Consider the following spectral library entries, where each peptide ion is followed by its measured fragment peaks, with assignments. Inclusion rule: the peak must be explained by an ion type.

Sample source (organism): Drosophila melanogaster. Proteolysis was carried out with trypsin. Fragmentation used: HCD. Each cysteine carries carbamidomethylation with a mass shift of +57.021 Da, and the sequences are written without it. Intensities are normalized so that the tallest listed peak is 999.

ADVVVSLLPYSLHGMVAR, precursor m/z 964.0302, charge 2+
110.072 <47> = Imm-H
171.150 <36> = VV-CO internal
175.119 <39> = y1
199.145 <57> = VV internal
286.141 <203> = b3
314.172 <35> = DVV internal
357.214 <63> = a4
385.210 <159> = b4
484.278 <63> = b5
533.288 <34> = y5
553.300 <61> = b6-H2O
571.313 <43> = b6
666.384 <96> = b7-H2O
670.347 <55> = y6
1113.555 <36> = y10-NH3
1130.583 <999> = y10
1243.669 <261> = y11
1356.750 <76> = y12
1443.788 <169> = y13
1542.854 <93> = y14
P(correct): 0.99

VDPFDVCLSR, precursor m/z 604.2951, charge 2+
120.082 <310> = Imm-F
175.120 <184> = y1
187.108 <154> = a2
215.104 <120> = b2
217.135 <474> = PF-CO internal
245.129 <178> = PF internal
260.107 <108> = VC internal
262.152 <87> = y2
360.157 <294> = DPF internal
497.247 <245> = y8++
535.268 <346> = y4
634.337 <414> = y5
749.364 <999> = y6
896.434 <676> = y7
993.486 <427> = y8
P(correct): 0.99

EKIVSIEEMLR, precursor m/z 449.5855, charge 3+
102.056 <337> = a1
104.054 <108> = Imm-M
158.093 <62> = y1-NH3
175.120 <469> = y1
240.135 <154> = b2-H2O
258.146 <82> = b2
271.178 <107> = y2-NH3
288.204 <316> = y2
353.220 <129> = b3-H2O
371.230 <100> = b3
419.245 <500> = y3
452.289 <117> = b4-H2O
530.277 <116> = b9++
539.322 <230> = b5-H2O
548.289 <930> = y4
557.332 <184> = b5
652.406 <76> = b6-H2O
659.322 <377> = y5-H2O
670.417 <65> = b6
677.332 <999> = y5
790.414 <56> = y6
P(correct): 0.99

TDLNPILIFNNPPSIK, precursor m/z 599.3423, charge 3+
120.081 <999> = Imm-F
129.103 <302> = y1-H2O
130.087 <111> = y1-NH3
147.113 <218> = y1
173.130 <103> = SI-CO internal
183.150 <217> = PI-CO internal
201.124 <103> = SI internal
211.145 <123> = PI internal
217.083 <183> = b2
229.120 <126> = DL internal
260.197 <97> = y2
262.119 <106> = FN internal
325.188 <152> = LNP internal
330.167 <142> = b3
444.211 <133> = b4
444.282 <132> = y4
524.234 <123> = b5-NH3
541.264 <144> = b5
541.337 <863> = y5
654.347 <210> = b6
655.381 <118> = y6
767.435 <156> = b7
769.423 <185> = y7
916.492 <309> = y8
1029.571 <123> = y9
1125.626 <108> = y10-NH3
1142.660 <106> = y10
1143.666 <115> = y10 13C
P(correct): 0.99